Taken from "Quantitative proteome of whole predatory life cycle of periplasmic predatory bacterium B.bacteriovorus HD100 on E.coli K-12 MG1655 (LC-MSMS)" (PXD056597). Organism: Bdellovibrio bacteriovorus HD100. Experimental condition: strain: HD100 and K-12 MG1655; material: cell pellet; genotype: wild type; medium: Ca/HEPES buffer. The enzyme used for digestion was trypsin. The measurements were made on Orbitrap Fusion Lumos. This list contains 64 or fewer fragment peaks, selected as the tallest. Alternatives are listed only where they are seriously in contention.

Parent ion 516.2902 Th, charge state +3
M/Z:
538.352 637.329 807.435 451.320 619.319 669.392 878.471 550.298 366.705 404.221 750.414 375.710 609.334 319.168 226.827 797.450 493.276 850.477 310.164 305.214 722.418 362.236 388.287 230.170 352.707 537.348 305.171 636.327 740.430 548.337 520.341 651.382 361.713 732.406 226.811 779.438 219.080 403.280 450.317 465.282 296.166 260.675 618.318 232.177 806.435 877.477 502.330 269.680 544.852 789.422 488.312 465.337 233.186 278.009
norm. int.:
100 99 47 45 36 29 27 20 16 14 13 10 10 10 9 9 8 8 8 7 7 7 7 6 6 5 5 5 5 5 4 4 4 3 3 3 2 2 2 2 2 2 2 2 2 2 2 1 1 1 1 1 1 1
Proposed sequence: [+304.2071]-GMGSLGAMSK[+304.2071]
How sure: confident
Other candidates: none in contention
Theoretical neutral mass: 1545.8504 Da
Precursor mass error: -1.1 ppm
Intensity explained: 80%
Bond coverage: 9 of 9
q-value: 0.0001
Neutral mass: 1545.849 Da
Residues whose order the peaks leave open: none
Fragment assignments: 538.352 is y2; 637.329 is b4; 807.435 is b6; 451.320 is y1; 619.319 is b4-H2O; 669.392 is y3; 878.471 is b7; 550.298 is b3; 750.414 is b5; 609.334 is a4; 797.450 is y5; 493.276 is b2; 850.477 is a7; 305.214 is tag ion; 722.418 is y4-H2O; 362.236 is b1; 740.430 is y4; 520.341 is y2-H2O; 651.382 is y3-H2O; 361.713 is y4-H2O 2+; 732.406 is b5-H2O; 779.438 is y5-H2O; 219.080 is MS internal; 465.282 is a2; 260.675 is y2-H2O 2+; 269.680 is y2 2+; 789.422 is b6-H2O